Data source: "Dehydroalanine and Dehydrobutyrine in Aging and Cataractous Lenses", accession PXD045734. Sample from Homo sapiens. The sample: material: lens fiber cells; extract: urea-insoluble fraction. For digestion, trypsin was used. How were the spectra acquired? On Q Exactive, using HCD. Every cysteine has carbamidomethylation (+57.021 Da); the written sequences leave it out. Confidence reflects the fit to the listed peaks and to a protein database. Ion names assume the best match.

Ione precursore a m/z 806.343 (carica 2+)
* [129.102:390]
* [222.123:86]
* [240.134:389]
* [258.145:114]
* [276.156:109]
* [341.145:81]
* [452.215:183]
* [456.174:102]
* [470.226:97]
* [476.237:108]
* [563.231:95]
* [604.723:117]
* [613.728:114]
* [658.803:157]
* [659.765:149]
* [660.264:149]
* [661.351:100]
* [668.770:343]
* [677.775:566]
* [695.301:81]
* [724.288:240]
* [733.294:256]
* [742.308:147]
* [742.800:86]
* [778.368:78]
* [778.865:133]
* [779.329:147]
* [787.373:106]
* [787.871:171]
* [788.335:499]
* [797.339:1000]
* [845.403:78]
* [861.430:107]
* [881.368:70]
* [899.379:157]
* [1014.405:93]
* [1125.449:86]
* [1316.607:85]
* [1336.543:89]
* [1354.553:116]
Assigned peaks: [(276.156, "y(2) +EK"), (476.237, "y(4) +AE"), (661.351, "y(6) +GK"), (861.430, "y(8) +AE"), (1014.405, "y(9) +D(ca)"), (1354.553, "y(12) +PDQ"), (677.775, "y(12)^2"), (258.145, "b(2) +EK"), (470.226, "b(4) +PD"), (1336.543, "b(12)"), (668.770, "b(12)^2"), (733.294, "b(13)^2 +E"), (129.102, "y(1)-H2O"), (1125.449, "y(10)-NH3"), (240.134, "b(2)-H2O"), (452.215, "b(4)-H2O"), (659.765, "b(12)-H2O^2"), (660.264, "b(12)-NH3^2"), (724.288, "b(13)-H2O^2"), (797.339, "precursor-H2O^2"), (341.145, "internal PDQ")]
Proposed peptides:
#1 EKPDQDAEGKAEEK plus a calcium ion in place of two protons (+37.947 Da), site not determined	90%
Protein: Brain acid soluble protein 1 (BASP1, P80723); Protein positions: 56-69; Taxon: Homo sapiens; Precursor neutral mass: 1610.671 Da